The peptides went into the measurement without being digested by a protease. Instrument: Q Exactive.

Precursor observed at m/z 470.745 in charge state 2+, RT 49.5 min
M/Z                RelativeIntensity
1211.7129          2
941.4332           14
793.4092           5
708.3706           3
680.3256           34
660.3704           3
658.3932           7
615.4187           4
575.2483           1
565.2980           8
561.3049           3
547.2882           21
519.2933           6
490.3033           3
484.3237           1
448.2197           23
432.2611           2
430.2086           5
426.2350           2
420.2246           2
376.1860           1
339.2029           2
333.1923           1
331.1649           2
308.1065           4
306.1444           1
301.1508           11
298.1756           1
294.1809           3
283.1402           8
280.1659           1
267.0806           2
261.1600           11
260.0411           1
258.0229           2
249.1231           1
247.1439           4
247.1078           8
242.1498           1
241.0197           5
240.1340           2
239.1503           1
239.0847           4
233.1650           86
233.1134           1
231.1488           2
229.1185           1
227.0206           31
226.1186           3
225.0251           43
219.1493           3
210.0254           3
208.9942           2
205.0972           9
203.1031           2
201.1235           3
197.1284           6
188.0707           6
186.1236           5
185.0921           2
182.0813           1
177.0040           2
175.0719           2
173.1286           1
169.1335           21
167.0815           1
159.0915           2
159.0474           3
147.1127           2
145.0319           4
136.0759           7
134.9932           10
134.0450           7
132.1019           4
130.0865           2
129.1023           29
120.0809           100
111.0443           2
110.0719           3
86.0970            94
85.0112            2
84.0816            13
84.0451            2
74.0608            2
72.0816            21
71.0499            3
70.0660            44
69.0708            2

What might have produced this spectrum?
1. FIDGKFVD 99%

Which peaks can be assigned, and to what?
72.0816	imm V
84.0816	imm K-NH3
86.0970	imm L/I
120.0809	imm F
134.0450	y1
186.1236	int. GK
201.1235	int. ID-CO
219.1493	int. FV-CO
229.1185	int. ID
233.1134	y2
233.1650	a2
247.1439	int. FV
261.1600	b2
301.1508	int. DGK
333.1923	int. GKF
376.1860	b3
432.2611	int. GKFV
448.2197	int. DGKF
547.2882	y5-H2O
561.3049	b5
565.2980	y5
680.3256	y6
708.3706	b6
793.4092	y7

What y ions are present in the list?
y1, y2, y5, y6 and y7.

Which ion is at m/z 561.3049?
You are looking at b5 at m/z 561.3049, which corresponds to the first 5 residues (FIDGK), charge 1+.

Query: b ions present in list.
b2, b3, b5 and b6.

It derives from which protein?
Probable methylmalonate-semialdehyde/malonate-semialdehyde dehydrogenase [acylating], mitochondrial (GEV33_009375, A0A8J6H7I0), residues 351 to 358.